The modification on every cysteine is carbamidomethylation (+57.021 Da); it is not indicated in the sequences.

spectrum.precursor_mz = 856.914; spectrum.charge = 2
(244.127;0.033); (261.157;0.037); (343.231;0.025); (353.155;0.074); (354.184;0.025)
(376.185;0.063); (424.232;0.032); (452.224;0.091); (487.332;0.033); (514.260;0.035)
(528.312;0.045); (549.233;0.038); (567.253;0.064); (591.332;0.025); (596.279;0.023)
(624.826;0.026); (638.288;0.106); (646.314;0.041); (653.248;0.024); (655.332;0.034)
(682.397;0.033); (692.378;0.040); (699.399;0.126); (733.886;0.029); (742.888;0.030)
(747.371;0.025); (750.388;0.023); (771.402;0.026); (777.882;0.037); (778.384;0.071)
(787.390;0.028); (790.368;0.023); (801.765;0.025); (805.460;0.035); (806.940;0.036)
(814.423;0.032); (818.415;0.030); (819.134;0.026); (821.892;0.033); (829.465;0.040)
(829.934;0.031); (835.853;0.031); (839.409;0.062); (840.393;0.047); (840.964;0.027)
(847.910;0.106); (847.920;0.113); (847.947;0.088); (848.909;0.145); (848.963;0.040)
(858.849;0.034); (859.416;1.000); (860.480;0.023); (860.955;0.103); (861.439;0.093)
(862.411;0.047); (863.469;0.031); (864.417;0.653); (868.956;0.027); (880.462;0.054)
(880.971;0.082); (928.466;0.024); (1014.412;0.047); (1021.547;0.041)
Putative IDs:
* ASGHVDAFNDPLIDNK [near certain]
Modifications: none
Chemical formula: C74H113N21O26
Theoretical neutral mass: 1711.8166 Da
Explained intensity: 20%
Bonds covered: 10 of 15
Peak labels: y2-NH3 = 244.127 | y2 = 261.157 | b4 = 353.155 | y3 = 376.185 | a5 = 424.232 | b5 = 452.224 | b6-H2O = 549.233 | b6 = 567.253 | b7 = 638.288 | y6 = 699.399 | y14++ = 777.882 | y7 = 814.423 | precursor-H2O++ = 847.910 | y8 = 928.466 | b10 = 1014.412
Apparently also in the isolation window: TKLGQYTDTIIETTK, 2+, precursor 856.46. Ions: b3 = 343.231 | b5 = 528.312 | y5 = 591.332 | y7 = 805.460

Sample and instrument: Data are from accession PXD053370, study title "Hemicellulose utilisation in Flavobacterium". The sample was prepared from Flavobacterium sp. F52. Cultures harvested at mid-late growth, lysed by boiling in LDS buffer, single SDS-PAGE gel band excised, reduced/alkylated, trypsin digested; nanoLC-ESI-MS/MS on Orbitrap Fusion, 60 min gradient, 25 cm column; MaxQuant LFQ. Recorded for this sample: strain: DSM2064 (UW101); material: whole cells; medium: minimal A medium with xyloglucan. The peptides result from digestion with trypsin. Mass spectrometer used: Orbitrap Fusion.